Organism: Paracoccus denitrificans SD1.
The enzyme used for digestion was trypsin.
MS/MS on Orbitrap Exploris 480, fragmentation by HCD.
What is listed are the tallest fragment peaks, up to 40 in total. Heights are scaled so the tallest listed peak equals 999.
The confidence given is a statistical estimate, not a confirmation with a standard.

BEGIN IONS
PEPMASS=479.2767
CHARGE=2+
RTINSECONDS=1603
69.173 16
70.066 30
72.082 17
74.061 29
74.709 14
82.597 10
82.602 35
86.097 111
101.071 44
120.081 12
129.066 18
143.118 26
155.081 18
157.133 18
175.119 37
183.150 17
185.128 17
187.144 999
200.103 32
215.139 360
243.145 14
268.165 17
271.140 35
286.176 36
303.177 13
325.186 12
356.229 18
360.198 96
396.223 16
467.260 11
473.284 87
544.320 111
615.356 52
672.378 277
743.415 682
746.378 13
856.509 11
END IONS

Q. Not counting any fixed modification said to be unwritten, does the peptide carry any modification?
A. Modifications to report: none.

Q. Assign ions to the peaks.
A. y1 (175.119), y3 (303.177), y4 (360.198), y5 (473.284), y6 (544.320), y7 (615.356), y8 (672.378), y9 (743.415), b2 (215.139), b3 (286.176), b3-H2O (268.165), b4-H2O (325.186), b5-H2O (396.223), b6-H2O (467.260), a1 (74.061), a2 (187.144), int AG-CO (101.071), int AG (129.066), int LA-CO (157.133), int LA (185.128), int AGA (200.103), int AGAA (271.140), immonium L/I (86.097)

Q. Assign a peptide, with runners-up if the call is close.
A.
#1 TLAGAAIGGAR 0.99